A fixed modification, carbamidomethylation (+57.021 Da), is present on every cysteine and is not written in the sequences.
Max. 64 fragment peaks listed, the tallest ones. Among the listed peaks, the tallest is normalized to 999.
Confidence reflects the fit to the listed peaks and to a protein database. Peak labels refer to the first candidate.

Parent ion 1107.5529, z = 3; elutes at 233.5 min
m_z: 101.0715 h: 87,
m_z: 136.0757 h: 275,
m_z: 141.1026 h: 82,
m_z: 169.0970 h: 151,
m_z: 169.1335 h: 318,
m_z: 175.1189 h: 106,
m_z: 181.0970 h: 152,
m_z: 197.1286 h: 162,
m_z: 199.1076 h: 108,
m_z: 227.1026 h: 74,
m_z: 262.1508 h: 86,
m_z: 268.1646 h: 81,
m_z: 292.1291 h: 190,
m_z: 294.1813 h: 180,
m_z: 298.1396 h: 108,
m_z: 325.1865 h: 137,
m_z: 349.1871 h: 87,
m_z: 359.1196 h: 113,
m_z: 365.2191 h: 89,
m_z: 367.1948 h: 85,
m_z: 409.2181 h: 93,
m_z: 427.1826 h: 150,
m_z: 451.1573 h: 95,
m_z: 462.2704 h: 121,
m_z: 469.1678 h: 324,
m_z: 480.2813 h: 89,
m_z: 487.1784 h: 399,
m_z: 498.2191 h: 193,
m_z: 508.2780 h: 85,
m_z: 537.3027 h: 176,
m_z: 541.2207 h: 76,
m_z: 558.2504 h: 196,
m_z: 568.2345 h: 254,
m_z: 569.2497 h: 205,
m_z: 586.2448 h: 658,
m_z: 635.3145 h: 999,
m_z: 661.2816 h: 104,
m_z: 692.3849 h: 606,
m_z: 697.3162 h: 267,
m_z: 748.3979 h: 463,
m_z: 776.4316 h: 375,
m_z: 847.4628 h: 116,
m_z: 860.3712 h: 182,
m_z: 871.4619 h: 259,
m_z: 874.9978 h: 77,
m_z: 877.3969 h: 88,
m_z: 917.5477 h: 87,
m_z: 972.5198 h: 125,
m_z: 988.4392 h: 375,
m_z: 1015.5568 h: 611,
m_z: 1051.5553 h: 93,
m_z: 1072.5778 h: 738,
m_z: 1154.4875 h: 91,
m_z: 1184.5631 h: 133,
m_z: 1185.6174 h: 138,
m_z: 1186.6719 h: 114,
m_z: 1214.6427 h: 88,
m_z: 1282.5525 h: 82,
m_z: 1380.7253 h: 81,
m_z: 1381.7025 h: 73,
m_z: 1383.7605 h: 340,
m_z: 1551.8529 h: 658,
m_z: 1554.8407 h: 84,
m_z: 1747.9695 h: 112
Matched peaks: 175.1189 is y1, 262.1508 is y2, 409.2181 is y3, 635.3145 is y5, 748.3979 is y6, 847.4628 is y7, 1015.5568 is y9, 508.2780 is y9++, 1072.5778 is y10, 1383.7605 is y13, 692.3849 is y13++, 1551.8529 is y15, 776.4316 is y15++, 1747.9695 is y17, 359.1196 is b4, 487.1784 is b6, 586.2448 is b7, 1154.4875 is b13, 1282.5525 is b14, 469.1678 is b6-H2O, 568.2345 is b7-H2O, 558.2504 is a7, 141.1026 is internal PA-CO, 169.0970 is internal PA, 169.1335 is internal VP-CO, 181.0970 is internal PT-H2O, 197.1286 is internal VP, 199.1076 is internal PT, 227.1026 is internal PE, 268.1646 is internal AVP, 292.1291 is internal QY, 294.1813 is internal PVP, 298.1396 is internal PEA, 325.1865 is internal QPV, 365.2191 is internal PVPA, 367.1948 is internal PAPT, 427.1826 is internal PEAE, 462.2704 is internal PVPAP, 480.2813 is internal PAPTL, 498.2191 is internal PEAEA, 537.3027 is internal PAPTLG, 101.0715 is imm. Q, 136.0757 is imm. Y
First choice: N[+0.9840]GGEGAVPEAEAAQYQPVPAPTLGPAVIPEFSR (prob. 0.99)
PTMs: deamidation on N1; Formula: C148H226N38O49; Calculated mass: 3319.6361 Da; Error: +0.2 ppm; Explained intensity: 79%; Taxon: Homo sapiens; Observed mass: 3319.637 Da; Order not fixed by the main ion series: N1-E4, G5-A6, P8-A13, Y15-Q16, P17-V18, P19-A20, P21-L23, P25-A26, P29-E30

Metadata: Derived from Homo sapiens. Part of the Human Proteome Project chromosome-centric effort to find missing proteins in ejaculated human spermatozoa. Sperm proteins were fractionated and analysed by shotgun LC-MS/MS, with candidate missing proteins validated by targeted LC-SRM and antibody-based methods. The sample: material: ejaculated spermatozoa. Enzyme: trypsin. MS2 fragmentation method: HCD.